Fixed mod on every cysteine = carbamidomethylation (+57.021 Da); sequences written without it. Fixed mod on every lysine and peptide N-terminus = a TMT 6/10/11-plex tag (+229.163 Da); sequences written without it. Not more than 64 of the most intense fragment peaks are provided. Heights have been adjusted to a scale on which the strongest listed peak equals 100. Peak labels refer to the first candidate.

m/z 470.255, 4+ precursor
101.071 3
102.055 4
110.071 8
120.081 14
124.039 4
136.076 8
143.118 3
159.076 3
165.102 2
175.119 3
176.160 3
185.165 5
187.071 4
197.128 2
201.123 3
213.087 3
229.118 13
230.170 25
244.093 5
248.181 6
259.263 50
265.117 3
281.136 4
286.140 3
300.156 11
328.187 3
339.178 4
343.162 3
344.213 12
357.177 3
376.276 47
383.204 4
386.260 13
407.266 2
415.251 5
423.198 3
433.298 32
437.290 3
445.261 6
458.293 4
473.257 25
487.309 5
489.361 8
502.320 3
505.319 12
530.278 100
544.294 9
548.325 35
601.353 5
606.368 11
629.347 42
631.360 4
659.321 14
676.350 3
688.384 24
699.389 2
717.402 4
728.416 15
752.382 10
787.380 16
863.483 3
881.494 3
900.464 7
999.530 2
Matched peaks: 376.276: y1+ +K, 433.298: y2+ +G, 548.325: y3+ +D, 752.382: y5+ +GM(ox), 344.213: b2+ +GG, 415.251: b3+ +A, 530.278: b4+ +D, 629.347: b5+ +V, 728.416: b6+ +V, 631.360: y4-CH4SO+, 339.178: y4-H2O++, 688.384: y5-CH4SO+, 601.353: a5+, 159.076: internal AD-CO, 187.071: internal AD, 201.123: internal ID-CO, 229.118: internal ID, 244.093: internal GAD, 286.140: internal ADV, 300.156: internal IDA, 328.187: internal VID, 343.162: internal GADV, 230.170: whole tag
Peptide: GGADVVIDAVGM(ox)DGK [0.99]
Chemical formula: C74[13C]8H138N18[15N]2O27S
Calculated mass: 1876.9970 Da
Matched intensity: 58%
Cleavages seen: 9 of 14
Protein: Uncharacterized zinc-type alcohol dehydrogenase-like protein AdhB (adhB, O06012)
Residues: 246-260
Probably co-isolated: NEADQLVFQTEK/4 at m/z 470.76, with 473.257: b2+, 505.319: y2+, 544.294: b3+, 606.368: y3+, 659.321: b4+, 787.380: b5+, 881.494: y5+, 900.464: b6+, 999.530: b7+

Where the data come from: Sample source (organism): Bacillus subtilis PY79. Peptides were produced with trypsin as the protease. The instrument in this experiment was Orbitrap Fusion.